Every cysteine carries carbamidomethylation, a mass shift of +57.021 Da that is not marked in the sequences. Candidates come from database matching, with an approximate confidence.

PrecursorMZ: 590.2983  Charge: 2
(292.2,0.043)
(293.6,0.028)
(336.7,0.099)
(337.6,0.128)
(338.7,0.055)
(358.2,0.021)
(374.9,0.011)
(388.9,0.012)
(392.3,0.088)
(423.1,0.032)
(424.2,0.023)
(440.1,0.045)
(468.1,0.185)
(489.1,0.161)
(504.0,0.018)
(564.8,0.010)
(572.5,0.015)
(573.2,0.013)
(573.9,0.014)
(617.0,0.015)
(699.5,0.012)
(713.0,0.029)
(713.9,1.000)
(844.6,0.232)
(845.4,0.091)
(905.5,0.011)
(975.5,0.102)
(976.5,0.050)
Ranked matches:
1. GFMMPLDLGAK (90%)
PTMs: none
Molecular formula: C53H86N12O14S2
Calculated mass: 1178.5828 Da
Precursor error: -0.6 ppm
Matched intensity: 60%
Backbone bonds with an ion: 4 of 10
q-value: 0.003
Protein match: FAD-binding PCMH-type domain-containing protein (CHLRE_08g370550v5, A0A2K3DH85)
Identified fragments: y7 = 713.9 | y8 = 844.6 | y9 = 975.5 | y8 13C = 845.4 | y9 13C = 976.5 | y8++ = 423.1 | b8 = 905.5

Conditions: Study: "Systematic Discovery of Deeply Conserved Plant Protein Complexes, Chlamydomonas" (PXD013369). Sample species: Chlamydomonas reinhardtii. The sample: run type: fraction series; material: whole cells; fraction: 50. Proteolysis was carried out with trypsin. Ion dissociation was performed by CID. Low-resolution MS/MS; allow 0.5 m/z on fragment masses.